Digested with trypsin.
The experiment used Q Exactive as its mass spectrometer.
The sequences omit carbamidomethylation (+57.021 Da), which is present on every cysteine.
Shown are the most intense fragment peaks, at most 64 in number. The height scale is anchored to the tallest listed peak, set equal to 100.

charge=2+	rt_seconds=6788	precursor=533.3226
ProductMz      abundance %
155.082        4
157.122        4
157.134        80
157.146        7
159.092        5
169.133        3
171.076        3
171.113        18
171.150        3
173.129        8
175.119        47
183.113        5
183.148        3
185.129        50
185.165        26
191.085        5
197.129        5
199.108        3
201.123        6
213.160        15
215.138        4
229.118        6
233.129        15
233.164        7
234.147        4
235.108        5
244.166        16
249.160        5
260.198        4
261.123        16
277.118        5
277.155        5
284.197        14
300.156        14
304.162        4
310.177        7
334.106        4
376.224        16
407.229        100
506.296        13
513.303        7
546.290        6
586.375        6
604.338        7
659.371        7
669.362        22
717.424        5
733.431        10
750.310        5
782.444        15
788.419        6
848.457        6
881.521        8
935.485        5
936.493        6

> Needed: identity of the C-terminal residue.
Lysine, K.

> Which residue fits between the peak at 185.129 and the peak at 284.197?
Subtraction gives 99.068, which matches the residue mass of valine (V) (99.068).

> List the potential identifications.
AIVIYVPYK
Match confidence: 0.99

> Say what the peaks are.
y2 = 310.177, y3 = 407.229, y4 = 506.296, y5 = 669.362, y6 = 782.444, y7 = 881.521, b2 = 185.129, b3 = 284.197, a2 = 157.134, int. VP-28 = 169.133, int. IV-28 = 185.165, int. VP = 197.129, int. IV = 213.160, int. PY-28 = 233.129, int. IY-28 = 249.160, int. PY = 261.123, int. IY = 277.155, int. VIY = 376.224

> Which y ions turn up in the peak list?
y2, y3, y4, y5, y6 and y7.

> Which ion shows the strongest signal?
The signal at m/z 407.229 corresponds to y3, namely the last 3 residues (PYK), charge 1+.

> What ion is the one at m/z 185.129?
m/z 185.129 is assigned as b2, that is, the first 2 residues (AI), charge 1+.